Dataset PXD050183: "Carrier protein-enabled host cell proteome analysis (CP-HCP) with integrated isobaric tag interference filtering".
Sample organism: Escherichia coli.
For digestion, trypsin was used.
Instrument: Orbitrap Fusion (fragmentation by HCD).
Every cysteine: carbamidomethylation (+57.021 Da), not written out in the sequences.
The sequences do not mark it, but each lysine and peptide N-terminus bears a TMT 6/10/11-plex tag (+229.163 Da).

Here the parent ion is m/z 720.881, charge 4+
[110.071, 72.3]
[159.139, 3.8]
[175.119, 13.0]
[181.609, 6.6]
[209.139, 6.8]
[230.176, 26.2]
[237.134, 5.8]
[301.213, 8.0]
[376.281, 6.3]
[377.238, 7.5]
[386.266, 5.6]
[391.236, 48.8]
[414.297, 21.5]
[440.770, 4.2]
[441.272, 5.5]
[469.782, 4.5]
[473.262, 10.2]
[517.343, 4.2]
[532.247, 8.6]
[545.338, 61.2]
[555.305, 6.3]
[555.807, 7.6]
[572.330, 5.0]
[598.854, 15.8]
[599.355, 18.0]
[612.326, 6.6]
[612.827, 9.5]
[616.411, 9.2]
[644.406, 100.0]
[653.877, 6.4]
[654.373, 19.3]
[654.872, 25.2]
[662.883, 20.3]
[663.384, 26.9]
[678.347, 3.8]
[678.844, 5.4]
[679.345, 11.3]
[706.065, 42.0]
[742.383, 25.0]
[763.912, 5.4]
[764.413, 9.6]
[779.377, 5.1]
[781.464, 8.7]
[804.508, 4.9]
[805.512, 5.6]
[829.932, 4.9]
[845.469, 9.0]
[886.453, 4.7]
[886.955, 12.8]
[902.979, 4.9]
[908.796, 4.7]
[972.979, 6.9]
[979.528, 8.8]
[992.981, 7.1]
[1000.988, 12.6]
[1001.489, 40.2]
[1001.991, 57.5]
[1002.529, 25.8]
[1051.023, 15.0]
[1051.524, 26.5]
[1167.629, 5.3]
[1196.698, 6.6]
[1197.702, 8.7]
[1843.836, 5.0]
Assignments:
y1 +R: 175.119
y6: 532.247
y8 +PL: 742.383
y10 +PK: 1196.698
y10++: 598.854
y11++ +Q: 662.883
y13++ +SD: 763.912
y15++ +NM: 886.453
y18++ +GGD: 1000.988
b1 +A: 301.213
b2 +L: 414.297
b3 +M: 545.338
b4 +V: 644.406
b5 +H: 781.464
b5++: 391.236
b6++ +V: 440.770
b9++ +GGD: 555.305
b10++ +N: 612.326
y11-H2O++: 653.877
y11-NH3++: 654.373
a3: 517.343
a4: 616.411
internal-VH-CO: 209.139
internal-VH: 237.134
imm. H: 110.071
b9++ iso1: 555.807
y10++ iso1: 599.355
b10++ iso1: 612.827
y11-NH3++ iso1: 654.872
y11++ iso1: 663.384
y13++ iso1: 764.413
y10 iso1: 1197.702
Best match: ALMVHVGGDNMSDQPKPLGGGGER 0.99
Modified residues: only the fixed ones
Chemical formula: C116[13C]8H204N34[15N]2O38S2
Theoretical neutral mass: 2879.4788 Da
Intensity explained: 61%
Cleavages seen: 14 of 23
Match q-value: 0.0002
Protein match: Superoxide dismutase [Cu-Zn] (sodC, P0AGD2)
Position in protein: 143-166
Observed mass: 2879.495 Da
Residues the ladder does not order: G7-D9, S12-D13, P15-K16, P17-L18, G19-E23